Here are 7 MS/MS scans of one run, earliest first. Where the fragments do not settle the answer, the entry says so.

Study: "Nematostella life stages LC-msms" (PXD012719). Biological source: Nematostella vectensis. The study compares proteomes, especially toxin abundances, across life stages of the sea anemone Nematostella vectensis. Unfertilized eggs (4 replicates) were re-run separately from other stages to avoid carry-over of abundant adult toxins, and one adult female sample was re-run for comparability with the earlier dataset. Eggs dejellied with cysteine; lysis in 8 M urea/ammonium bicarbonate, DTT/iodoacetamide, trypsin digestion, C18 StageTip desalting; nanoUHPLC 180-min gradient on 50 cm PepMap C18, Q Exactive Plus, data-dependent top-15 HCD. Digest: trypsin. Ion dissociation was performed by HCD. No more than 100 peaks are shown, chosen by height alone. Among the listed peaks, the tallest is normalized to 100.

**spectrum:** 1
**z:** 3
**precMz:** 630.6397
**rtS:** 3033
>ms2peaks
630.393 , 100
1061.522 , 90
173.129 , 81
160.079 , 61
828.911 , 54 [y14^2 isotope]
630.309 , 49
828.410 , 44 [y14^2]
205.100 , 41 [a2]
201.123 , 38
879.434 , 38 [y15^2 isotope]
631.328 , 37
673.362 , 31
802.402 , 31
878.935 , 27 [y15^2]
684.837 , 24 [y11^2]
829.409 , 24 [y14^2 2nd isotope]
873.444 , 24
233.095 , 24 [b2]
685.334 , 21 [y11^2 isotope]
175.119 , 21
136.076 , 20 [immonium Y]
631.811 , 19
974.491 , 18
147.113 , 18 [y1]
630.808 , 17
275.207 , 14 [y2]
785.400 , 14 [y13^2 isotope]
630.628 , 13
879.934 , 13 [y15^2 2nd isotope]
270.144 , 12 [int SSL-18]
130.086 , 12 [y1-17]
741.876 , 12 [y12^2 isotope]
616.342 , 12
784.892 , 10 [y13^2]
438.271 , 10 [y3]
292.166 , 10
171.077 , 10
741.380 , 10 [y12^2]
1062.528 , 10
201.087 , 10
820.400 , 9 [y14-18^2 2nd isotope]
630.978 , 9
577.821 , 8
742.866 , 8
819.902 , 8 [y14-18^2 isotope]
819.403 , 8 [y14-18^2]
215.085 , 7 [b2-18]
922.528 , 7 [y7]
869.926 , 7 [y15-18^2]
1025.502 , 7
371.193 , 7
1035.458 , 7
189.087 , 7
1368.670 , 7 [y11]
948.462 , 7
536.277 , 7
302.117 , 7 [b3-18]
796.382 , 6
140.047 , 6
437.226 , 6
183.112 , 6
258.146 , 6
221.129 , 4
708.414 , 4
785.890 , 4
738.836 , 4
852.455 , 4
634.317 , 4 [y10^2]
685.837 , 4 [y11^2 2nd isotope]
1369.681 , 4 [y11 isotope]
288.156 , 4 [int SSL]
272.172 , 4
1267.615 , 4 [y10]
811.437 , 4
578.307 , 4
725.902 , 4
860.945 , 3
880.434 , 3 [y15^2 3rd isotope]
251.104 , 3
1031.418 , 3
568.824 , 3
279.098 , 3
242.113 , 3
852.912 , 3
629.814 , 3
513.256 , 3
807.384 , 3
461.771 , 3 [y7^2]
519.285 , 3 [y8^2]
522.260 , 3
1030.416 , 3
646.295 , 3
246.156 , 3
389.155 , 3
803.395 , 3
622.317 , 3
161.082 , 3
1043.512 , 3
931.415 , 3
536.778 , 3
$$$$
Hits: {"MTSSLTDDDKENIYKK picked at isotope +2": "99%"}
Monoisotopic mass: 1886.8932 Da

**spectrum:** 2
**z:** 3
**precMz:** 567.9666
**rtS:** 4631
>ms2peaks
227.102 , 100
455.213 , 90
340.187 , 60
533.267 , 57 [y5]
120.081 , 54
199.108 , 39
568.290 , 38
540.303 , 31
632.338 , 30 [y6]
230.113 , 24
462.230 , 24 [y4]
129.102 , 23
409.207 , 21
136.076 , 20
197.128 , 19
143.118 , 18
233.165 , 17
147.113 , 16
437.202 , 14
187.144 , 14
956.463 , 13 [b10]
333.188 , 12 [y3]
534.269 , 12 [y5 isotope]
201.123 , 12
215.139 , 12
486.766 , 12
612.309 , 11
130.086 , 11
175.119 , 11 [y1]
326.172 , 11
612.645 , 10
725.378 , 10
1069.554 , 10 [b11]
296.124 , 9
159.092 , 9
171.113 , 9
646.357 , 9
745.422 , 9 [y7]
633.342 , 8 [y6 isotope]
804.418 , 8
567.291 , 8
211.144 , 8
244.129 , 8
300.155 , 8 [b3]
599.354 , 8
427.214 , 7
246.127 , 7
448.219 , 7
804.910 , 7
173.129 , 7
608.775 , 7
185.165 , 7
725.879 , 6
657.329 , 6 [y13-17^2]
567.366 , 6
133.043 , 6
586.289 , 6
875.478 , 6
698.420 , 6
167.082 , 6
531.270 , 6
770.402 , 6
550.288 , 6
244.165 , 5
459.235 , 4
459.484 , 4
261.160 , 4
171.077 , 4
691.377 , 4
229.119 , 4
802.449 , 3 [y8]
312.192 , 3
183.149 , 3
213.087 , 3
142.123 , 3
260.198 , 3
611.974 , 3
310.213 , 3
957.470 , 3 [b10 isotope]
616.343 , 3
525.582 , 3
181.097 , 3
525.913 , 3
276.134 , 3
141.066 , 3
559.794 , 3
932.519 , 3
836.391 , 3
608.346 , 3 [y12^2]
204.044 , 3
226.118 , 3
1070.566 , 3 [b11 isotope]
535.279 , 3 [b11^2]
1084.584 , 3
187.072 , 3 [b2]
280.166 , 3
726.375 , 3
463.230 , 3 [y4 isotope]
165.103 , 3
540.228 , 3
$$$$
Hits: {"ADLADKGDLGLVAEASR picked at isotope +1": "99%"}
Monoisotopic mass: 1699.8741 Da

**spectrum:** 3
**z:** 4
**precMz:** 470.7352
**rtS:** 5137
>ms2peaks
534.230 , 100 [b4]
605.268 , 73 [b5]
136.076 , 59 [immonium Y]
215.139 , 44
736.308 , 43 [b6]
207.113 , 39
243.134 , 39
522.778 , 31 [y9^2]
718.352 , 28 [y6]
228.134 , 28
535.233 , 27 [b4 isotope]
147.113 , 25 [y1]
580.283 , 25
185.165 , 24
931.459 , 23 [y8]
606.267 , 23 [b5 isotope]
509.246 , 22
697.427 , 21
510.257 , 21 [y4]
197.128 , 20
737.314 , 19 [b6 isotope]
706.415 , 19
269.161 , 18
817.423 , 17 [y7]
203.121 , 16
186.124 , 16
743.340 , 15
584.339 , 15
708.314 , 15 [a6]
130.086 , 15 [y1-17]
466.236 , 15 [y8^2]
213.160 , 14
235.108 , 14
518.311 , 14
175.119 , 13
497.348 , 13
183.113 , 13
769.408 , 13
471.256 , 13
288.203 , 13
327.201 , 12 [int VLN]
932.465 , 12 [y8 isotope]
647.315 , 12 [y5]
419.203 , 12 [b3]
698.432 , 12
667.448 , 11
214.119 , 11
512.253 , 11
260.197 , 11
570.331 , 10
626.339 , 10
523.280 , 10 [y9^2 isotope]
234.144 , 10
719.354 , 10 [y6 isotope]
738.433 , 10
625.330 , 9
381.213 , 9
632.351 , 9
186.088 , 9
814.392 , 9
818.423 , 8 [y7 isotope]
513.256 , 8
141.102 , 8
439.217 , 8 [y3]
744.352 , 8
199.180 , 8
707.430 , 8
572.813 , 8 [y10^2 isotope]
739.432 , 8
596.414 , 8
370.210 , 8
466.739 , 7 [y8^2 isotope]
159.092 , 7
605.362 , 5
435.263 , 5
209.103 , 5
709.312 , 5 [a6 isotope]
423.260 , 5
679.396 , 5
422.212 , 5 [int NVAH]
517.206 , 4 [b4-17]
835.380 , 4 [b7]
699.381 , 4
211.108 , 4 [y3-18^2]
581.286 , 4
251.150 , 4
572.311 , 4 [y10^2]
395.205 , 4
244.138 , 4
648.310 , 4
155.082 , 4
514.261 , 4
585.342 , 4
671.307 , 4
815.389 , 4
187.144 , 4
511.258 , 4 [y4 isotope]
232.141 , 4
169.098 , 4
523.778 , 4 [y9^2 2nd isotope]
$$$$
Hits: {"RFDDAMVLNVAHAYEK picked at isotope +1": "99%"}
Monoisotopic mass: 1877.9094 Da

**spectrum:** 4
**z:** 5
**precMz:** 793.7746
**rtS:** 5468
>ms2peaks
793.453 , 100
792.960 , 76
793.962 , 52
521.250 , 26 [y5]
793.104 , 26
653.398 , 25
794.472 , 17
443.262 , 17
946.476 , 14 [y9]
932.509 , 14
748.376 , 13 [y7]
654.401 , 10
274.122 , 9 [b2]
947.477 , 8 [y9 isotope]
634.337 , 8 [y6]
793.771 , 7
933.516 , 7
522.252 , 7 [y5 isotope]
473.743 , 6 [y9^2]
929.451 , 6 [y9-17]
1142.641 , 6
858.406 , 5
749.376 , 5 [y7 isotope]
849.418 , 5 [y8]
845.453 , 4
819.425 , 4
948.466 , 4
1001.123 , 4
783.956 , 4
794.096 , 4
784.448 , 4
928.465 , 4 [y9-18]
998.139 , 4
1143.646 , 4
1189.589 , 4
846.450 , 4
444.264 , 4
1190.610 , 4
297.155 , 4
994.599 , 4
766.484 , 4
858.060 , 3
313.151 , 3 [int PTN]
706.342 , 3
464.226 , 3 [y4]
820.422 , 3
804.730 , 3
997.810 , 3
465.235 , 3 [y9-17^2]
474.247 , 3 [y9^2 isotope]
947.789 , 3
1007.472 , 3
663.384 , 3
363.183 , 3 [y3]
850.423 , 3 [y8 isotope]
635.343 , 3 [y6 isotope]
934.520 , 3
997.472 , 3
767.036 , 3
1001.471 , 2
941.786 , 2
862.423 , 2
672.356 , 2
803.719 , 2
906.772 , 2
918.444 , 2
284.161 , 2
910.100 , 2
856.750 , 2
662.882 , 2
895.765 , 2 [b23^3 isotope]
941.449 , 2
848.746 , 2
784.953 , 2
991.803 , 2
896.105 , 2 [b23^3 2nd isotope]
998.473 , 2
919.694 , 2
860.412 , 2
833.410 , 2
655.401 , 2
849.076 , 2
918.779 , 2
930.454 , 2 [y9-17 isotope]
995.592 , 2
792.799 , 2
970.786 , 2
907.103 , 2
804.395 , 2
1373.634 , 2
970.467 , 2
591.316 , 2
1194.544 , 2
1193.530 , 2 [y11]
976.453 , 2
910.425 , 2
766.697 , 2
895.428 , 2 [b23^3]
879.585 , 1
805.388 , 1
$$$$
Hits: {"LC(cam)TAVNEIDKQLGFQHTEEHGYLSSC(cam)PTNLGTGMR picked at isotope +1": "80%", "LC(cam)TAVN(deam)EIDKQLGFQHTEEHGYLSSC(cam)PTNLGTGMR": "5%"}

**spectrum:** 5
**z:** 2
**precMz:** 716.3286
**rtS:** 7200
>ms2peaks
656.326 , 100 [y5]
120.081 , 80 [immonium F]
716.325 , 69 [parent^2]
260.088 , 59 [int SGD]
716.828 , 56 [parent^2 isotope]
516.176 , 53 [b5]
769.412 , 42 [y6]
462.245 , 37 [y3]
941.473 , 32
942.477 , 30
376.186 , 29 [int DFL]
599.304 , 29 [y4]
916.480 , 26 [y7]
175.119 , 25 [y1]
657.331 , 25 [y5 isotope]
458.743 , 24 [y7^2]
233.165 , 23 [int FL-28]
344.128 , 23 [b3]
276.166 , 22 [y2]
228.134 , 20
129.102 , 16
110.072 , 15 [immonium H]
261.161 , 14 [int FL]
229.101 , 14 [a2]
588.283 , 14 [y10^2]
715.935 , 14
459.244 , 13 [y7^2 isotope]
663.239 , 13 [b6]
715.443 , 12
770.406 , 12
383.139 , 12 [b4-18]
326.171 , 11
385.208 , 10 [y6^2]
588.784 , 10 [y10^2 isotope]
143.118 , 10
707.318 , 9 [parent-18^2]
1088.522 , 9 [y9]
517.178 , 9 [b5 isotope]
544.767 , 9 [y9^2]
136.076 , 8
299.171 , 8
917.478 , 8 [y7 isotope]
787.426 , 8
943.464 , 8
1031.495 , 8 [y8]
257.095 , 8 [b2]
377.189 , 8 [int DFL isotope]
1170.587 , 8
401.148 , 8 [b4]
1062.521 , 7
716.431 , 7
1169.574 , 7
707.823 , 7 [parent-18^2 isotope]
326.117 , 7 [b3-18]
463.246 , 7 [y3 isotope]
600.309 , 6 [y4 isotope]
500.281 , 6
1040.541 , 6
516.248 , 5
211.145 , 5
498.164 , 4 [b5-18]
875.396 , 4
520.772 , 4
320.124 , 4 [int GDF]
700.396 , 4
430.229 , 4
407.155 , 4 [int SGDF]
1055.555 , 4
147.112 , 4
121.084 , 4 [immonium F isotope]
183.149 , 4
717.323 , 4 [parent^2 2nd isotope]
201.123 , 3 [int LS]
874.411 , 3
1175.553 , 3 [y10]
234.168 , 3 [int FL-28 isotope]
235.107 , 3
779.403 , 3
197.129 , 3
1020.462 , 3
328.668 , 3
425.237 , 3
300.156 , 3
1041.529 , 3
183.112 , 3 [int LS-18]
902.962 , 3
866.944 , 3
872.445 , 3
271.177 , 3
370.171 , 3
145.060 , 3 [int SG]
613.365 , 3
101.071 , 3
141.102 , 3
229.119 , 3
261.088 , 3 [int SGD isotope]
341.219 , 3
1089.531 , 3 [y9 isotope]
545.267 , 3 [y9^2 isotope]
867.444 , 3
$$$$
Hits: {"C(pyrocam)LSGDFLGHWTR": "75%"}

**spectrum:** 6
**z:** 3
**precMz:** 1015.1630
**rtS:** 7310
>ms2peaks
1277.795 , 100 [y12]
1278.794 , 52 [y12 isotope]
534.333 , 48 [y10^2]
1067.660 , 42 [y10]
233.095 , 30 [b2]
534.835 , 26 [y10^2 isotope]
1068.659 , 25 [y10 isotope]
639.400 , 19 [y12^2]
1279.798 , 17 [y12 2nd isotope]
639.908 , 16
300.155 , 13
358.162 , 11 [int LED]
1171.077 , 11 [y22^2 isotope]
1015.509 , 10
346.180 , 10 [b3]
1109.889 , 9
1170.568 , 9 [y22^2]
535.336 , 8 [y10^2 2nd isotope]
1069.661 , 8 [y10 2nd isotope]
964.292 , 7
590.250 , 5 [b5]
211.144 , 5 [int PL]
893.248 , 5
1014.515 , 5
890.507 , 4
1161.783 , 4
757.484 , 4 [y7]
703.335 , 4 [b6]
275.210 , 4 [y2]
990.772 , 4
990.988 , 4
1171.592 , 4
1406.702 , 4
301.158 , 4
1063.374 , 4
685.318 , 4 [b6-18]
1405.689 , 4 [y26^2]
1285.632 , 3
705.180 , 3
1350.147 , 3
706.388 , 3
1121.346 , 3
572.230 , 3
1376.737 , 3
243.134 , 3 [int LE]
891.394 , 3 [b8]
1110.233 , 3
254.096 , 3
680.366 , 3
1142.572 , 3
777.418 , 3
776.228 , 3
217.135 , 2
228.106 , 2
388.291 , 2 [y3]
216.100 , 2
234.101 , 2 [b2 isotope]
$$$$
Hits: {"TMLEDLGMDEDDDDAVPLPNVNAAILKK picked at isotope +1": "90%"}
Monoisotopic mass: 3041.4573 Da

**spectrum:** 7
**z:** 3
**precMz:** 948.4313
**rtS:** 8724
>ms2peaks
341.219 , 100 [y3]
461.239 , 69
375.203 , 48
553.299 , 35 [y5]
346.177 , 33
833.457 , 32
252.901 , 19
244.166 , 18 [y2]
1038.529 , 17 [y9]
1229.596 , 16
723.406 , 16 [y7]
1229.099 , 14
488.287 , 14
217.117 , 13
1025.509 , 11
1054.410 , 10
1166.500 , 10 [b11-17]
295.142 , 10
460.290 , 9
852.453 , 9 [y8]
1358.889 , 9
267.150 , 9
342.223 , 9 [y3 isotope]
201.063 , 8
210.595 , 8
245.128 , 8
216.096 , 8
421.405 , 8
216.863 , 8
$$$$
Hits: {"DTIFTNTAMTSDGDFWWEGLPDPPK picked at isotope +2": "85%"}
Monoisotopic mass: 2840.2640 Da